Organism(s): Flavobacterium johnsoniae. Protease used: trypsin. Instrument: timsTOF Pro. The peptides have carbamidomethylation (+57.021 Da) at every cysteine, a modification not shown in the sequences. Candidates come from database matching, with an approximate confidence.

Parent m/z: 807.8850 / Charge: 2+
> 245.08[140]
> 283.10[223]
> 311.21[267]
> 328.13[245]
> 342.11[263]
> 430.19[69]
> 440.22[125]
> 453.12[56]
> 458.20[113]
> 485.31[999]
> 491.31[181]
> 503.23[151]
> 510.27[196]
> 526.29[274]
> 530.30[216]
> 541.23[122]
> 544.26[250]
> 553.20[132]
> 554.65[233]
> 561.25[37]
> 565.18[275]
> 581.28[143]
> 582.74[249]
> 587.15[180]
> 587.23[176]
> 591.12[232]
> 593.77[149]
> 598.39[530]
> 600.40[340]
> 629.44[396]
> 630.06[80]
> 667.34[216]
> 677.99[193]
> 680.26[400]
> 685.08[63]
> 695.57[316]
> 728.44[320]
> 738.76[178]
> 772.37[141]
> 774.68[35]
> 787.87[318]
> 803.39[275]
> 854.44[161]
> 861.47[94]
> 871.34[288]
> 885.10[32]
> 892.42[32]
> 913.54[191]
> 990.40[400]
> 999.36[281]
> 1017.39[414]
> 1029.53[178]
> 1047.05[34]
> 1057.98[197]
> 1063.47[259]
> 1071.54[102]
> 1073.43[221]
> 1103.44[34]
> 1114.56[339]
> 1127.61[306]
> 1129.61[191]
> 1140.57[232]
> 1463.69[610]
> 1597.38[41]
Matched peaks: y5 (485.31); y6 +L (598.39); y10 (1127.61); b5 (587.23); b8 +DWE (1017.39); b8-H2O (999.36)
Rank 1: ENDEVDWELPAGIK
Estimated confidence: 90%
Other candidates: nothing close
Molecular formula: C71H107N17O26
Precursor mass error: -1.2 ppm
Cleavages seen: 4 of 13
Taxon: Flavobacterium johnsoniae